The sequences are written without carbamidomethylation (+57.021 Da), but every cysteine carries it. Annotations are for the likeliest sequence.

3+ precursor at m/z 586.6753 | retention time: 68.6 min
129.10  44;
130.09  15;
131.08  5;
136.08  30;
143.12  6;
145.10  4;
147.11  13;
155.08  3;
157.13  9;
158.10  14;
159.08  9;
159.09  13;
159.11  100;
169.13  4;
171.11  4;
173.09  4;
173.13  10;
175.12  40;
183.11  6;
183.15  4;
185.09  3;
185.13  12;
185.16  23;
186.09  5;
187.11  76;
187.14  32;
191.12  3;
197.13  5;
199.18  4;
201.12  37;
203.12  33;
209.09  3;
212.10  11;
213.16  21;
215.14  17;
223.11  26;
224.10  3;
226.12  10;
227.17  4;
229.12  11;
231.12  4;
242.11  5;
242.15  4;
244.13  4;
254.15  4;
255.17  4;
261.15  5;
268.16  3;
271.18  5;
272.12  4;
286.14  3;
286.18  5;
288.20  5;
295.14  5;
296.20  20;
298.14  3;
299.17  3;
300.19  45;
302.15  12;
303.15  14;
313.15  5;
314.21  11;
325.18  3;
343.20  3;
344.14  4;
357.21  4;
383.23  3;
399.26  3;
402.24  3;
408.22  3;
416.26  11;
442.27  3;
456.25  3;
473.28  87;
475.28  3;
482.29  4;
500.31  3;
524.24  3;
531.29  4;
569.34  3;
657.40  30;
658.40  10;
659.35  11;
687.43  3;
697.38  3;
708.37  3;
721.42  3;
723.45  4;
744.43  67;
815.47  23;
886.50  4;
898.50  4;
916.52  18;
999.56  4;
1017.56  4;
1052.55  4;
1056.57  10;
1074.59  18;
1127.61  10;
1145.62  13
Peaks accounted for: 175.12 is y1; 288.20 is y2; 416.26 is y3; 473.28 is y4; 657.40 is y6; 744.43 is y7; 815.47 is y8; 916.52 is y9; 1017.56 is y10; 1074.59 is y11; 1145.62 is y12; 187.11 is b2; 300.19 is b3; 399.26 is b4; 500.31 is b5; 271.18 is y2-17; 456.25 is y4-17; 569.34 is y5-17; 898.50 is y9-18; 999.56 is y10-18; 1056.57 is y11-18; 1127.61 is y12-18; 482.29 is b5-18; 723.45 is b8-18; 159.11 is a2; 131.08 is int(GT-28); 143.12 is int(LG-28); 145.10 is int(TA-28); 155.08 is int(TA-18); 157.13 is int(IA-28); 159.08 is int(GT); 171.11 is int(LG); 173.09 is int(TA); 173.13 is int(VT-28); 183.11 is int(VT-18); 185.13 is int(IA); 185.16 is int(VL-28); 186.09 is int(GQ); 187.14 is int(TI-28); 197.13 is int(TI-18); 201.12 is int(VT); 213.16 is int(VL); 215.14 is int(TI); 242.15 is int(QI); 268.16 is int(TIA-18); 286.18 is int(TIA); 296.20 is int(LVT-18); 299.17 is int(LGQ); 314.21 is int(LVT); 343.20 is int(TIAG)
First choice: SVLVTIAGTTASALGQIR (0.99)
Molecular formula: C76H136N22O25; Matched intensity: 68%; Bonds covered: 15 of 17; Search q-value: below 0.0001; Source protein: Conserved oligomeric Golgi complex subunit 1 (PHATRDRAFT_47184, B7G2S4); Location: 510-527; Species: Phaeodactylum tricornutum; Neutral mass: 1757.004 Da; Order taken from the database: S1-V2, A13-L14

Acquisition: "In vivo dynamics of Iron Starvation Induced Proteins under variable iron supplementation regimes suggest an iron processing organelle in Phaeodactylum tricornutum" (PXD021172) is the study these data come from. The sample was taken from Phaeodactylum tricornutum. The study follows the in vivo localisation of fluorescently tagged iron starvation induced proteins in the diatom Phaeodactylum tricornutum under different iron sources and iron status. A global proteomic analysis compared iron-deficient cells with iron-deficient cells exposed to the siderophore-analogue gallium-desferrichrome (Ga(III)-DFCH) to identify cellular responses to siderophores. Recorded for this sample: material: cells. The digest was prepared with trypsin. Which instrument? Q Exactive Plus.